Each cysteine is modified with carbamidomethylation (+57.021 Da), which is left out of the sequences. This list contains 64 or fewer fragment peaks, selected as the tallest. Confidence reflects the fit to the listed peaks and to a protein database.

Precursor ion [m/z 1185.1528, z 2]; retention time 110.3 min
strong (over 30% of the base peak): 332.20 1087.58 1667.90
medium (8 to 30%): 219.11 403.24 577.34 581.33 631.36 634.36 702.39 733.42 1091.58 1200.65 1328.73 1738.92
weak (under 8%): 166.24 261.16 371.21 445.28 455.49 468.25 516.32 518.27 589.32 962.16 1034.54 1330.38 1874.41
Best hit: AFILWAPLEQLPQEVGPLYGK
Probability correct: 99%
Modified residues: none | Precursor error: +3.4 ppm | Backbone bonds with an ion: 11 of 20 | Source protein: Methyltransferase (SMACR_12810, A0A8S8ZGU1) | Protein positions: 274-294 | Species: Sordaria macrospora | Residues the ladder does not order: A1-F2, P7-E9, P12-E14, P17-K21
Fragment assignments: 219.11 (b2), 261.16 (internal-FI), 332.20 (b3), 371.21 (internal-LWA), 445.28 (b4), 468.25 (internal-PLEQ), 577.34 (y5), 581.33 (internal-PLEQL), 631.36 (b5), 634.36 (y6), 702.39 (b6), 733.42 (y7), 1087.58 (y10), 1200.65 (y11), 1328.73 (y12), 1667.90 (y15), 1738.92 (y16)

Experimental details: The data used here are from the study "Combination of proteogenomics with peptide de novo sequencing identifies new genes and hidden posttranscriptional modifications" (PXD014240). The sample material stems from Sordaria macrospora. Recorded for this sample: strain: R19027 (wild type); genotype: wild type; genome: PRJNA391581; material: mycelium; time: 7 days; medium: BMM liquid medium; method: trypsin digestion, pH 8. Digest: trypsin.